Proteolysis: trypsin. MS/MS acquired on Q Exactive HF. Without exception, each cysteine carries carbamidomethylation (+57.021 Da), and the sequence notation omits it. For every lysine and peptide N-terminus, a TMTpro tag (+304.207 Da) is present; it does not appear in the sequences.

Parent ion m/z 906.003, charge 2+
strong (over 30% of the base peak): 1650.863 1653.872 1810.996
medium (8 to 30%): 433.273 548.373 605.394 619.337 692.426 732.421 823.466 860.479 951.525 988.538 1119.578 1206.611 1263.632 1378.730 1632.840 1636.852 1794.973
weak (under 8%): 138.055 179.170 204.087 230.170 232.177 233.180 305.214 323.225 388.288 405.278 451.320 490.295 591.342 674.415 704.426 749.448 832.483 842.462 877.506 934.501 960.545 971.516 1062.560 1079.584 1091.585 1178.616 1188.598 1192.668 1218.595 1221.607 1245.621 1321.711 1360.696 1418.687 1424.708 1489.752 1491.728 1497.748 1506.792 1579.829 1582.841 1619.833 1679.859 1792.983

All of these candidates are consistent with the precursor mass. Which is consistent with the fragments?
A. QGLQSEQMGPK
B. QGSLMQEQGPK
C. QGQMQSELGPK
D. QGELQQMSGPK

D, that is, QGELQQMSGPK.

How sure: confident
Identified fragments:
ion	m/z
y1 +K	451.32
y2 +P	548.37
y3 +G	605.39
y4 +S	692.43
y5 +M	823.47
y6 +Q	951.53
y7 +Q	1079.58
y8 +L	1192.67
y9 +E	1321.71
y10 +G	1378.73
b1 +Q	433.27
b2 +G	490.30
b3 +E	619.34
b4 +L	732.42
b5 +Q	860.48
b6 +Q	988.54
b7 +M	1119.58
b8 +S	1206.61
b9 +G	1263.63
b10 +P	1360.70
y4-H2O	674.42
y6-NH3	934.50
y7-NH3	1062.56
b5-H2O	842.46
b6-NH3	971.52
b8-H2O	1188.60
b9-H2O	1245.62
a1	405.28
a3	591.34
a4	704.43
a5	832.48
a6	960.55
a7	1091.59
a8	1178.62
precursor	1811.00
intact tag	305.21